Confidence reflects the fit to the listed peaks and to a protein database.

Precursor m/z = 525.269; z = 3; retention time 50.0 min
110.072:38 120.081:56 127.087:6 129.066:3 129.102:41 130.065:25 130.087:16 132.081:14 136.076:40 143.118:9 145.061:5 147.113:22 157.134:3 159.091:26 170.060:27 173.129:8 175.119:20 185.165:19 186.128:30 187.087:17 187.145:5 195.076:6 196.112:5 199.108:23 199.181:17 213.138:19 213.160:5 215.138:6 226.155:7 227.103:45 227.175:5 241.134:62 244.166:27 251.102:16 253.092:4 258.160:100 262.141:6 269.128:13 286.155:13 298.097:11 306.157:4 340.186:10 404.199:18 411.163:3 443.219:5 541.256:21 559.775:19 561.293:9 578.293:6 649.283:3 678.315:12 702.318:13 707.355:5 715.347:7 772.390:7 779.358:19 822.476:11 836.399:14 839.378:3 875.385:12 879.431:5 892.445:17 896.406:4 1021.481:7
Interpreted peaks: 110.072: imm(H); 129.102: y1-H2O; 130.087: y1-NH3; 143.118: a1; 147.113: y1; 159.091: imm(W); 226.155: y2-H2O; 244.166: y2; 340.186: int. PEI; 404.199: y3; 541.256: y4; 559.775: y9 2+; 578.293: int. PEITH; 678.315: y5; 779.358: y6; 892.445: y7; 1021.481: y8
Suggested sequence: (ac)-KWVPEITHHC(cam)PK, probability 90% / K(ac)WVPEITHHC(cam)PK, probability 10%
Too few site-determining ions to place the modification firmly.
Elemental formula: C72H108N20O18S; Calculated monoisotopic mass: 1572.7871 Da; Intensity explained: 30%; Cleavages seen: 9 of 11; Species: Homo sapiens; Precursor neutral mass: 1572.785 Da; Residues whose order the peaks leave open: K1-V3

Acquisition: The sample analysed here came from Homo sapiens. Recorded for this sample: material: cell line; strain: OVCAR5. Which fragmentation method? HCD.